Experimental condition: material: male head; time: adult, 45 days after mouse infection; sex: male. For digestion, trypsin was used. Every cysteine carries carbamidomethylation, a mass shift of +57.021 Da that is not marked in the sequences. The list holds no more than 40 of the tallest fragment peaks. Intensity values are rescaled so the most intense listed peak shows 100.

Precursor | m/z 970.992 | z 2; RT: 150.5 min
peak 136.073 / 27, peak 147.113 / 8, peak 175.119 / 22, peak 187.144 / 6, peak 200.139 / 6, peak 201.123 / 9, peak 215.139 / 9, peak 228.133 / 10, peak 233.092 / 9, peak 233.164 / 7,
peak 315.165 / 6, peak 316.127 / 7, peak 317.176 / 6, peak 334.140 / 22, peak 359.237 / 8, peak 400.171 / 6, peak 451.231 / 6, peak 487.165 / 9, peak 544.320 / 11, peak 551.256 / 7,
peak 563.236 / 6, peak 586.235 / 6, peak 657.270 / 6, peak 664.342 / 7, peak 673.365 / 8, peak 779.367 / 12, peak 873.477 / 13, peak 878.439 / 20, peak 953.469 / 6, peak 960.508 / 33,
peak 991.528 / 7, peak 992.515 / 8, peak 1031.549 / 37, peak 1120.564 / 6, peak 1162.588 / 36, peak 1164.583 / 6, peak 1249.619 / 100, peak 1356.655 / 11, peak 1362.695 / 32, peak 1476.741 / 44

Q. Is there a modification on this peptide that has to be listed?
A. No, none.

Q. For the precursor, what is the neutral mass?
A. Evaluating 2 × (m/z − 1.00728) gives 1939.969 Da.

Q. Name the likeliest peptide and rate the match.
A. YSTLNLSMASSLEQQLR
ID confidence: high

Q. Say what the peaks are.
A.
immonium Y 136.07
y1 175.12
int. TL-CO 187.14
int. LN-CO 200.14
int. LS 201.12
int. TL 215.14
int. LN 228.13
b2-H2O 233.09
int. NLS 315.17
b3-H2O 334.14
y4 544.32
y5 673.37
y7 873.48
y8 960.51
y9 1031.55
y10 1162.59
y11 1249.62
y12 1362.70
y13 1476.74